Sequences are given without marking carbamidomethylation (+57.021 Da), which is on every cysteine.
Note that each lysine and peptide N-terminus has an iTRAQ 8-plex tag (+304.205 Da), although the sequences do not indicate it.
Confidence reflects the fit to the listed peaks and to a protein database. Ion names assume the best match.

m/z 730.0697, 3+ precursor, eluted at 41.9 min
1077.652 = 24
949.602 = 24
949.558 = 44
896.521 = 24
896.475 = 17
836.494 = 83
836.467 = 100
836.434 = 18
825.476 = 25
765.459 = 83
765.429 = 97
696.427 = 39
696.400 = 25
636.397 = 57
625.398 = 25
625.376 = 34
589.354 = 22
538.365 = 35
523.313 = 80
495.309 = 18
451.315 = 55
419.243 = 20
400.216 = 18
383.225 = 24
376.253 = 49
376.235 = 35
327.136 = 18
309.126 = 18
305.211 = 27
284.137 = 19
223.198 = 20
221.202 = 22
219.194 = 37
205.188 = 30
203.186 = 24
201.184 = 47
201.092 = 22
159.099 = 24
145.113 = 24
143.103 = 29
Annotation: y1 +K at 451.315 | y3 +SS at 625.376 | y4 +A at 696.427 | y5 +E at 825.476 | b1 +A at 376.253 | b2 +F at 523.313 | b3 +L at 636.397 | b4 +E at 765.459 | b5 +A at 836.494 | b6 +L at 949.558 | ALQS internal at 400.216 | tag ion at 305.211
First choice: AFLEALQSQAEASSK
Assignment confidence: 0.99
Error: -5.7 ppm; Intensity explained: 41%; Bond coverage: 10 of 14; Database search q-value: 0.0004; Protein: Histidine kinase/HSP90-like ATPase domain-containing protein (TRAP1, A0ABI7WSF0); Taxon: Felis catus; Order taken from the database: Q7-A10

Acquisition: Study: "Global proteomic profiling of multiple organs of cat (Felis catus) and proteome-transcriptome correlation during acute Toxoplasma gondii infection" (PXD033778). Origin (species): Felis catus. Conditions of this sample: time: 7 days post-infection. For digestion, trypsin was used. Measured on TripleTOF 5600.